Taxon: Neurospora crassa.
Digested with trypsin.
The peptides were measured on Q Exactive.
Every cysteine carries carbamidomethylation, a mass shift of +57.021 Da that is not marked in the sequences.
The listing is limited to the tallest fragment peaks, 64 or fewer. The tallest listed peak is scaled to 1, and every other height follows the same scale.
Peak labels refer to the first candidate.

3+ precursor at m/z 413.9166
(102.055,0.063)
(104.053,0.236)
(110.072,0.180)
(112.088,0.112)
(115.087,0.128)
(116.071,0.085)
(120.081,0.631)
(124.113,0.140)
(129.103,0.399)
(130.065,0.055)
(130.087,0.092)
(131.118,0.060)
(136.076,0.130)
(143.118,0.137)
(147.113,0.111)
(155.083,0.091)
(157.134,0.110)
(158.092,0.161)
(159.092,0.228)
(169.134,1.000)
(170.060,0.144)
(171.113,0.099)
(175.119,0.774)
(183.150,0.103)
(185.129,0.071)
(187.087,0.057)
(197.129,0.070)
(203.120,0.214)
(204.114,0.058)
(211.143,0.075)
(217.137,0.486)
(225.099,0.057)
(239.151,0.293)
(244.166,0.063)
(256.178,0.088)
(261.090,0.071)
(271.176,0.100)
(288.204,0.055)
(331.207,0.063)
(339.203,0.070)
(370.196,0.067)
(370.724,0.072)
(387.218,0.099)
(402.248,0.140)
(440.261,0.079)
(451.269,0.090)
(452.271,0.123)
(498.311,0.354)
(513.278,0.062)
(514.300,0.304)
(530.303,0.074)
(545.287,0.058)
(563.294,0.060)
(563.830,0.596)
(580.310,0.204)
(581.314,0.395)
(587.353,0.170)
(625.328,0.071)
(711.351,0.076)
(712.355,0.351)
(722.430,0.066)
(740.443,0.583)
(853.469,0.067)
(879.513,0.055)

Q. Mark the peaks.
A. 175.12: y1 +R; 331.21: y3 +GV; 402.25: y4 +A; 530.30: y5 +Q; 740.44: y7 +PL; 370.72: y7(2+); 498.31: y9(2+) +VR; 563.83: y10(2+) +M; 158.09: y1-NH3; 256.18: y2-H2O; 513.28: y5-NH3; 879.51: y8-NH3; 440.26: y8-NH3(2+); 217.14: a2; 339.20: int(PLQ); 387.22: int(MVR); 104.05: imm. M; 112.09: imm. R-NH3

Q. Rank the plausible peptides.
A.
1. IMVRPLQAGVR (0.99)